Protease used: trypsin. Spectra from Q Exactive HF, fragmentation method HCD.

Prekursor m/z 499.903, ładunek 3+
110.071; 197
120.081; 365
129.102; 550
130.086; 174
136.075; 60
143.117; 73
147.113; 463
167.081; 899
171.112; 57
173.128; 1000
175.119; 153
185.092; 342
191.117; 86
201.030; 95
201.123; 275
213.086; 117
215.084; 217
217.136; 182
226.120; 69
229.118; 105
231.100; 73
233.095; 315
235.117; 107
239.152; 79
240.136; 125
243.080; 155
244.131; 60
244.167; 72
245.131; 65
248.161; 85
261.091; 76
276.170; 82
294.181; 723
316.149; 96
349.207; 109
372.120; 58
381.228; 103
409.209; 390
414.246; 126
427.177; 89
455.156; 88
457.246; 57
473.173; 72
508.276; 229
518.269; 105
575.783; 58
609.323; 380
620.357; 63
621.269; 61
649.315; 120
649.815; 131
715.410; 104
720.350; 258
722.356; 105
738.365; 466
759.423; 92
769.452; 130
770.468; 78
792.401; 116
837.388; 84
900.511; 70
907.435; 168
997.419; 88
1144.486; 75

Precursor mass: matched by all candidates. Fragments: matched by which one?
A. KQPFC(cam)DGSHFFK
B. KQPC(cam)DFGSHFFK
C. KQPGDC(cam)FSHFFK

A fits best.

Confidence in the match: 0.99
Fragment matches: 110.071: imm H, 120.081: b2-H2O^2, 129.102: y1-H2O, 130.086: y1-NH3, 147.113: y1, 239.152: b2-H2O, 240.136: b2-NH3, 276.170: y2-H2O, 294.181: y2, 621.269: y10^2, 722.356: y6, 837.388: y7, 997.419: y8, 1144.486: y9
Apparently also in the isolation window: EMETVDFK (2+), giving 261.091: b2, 409.209: y3, 508.276: y4, 609.323: y5, 738.365: y6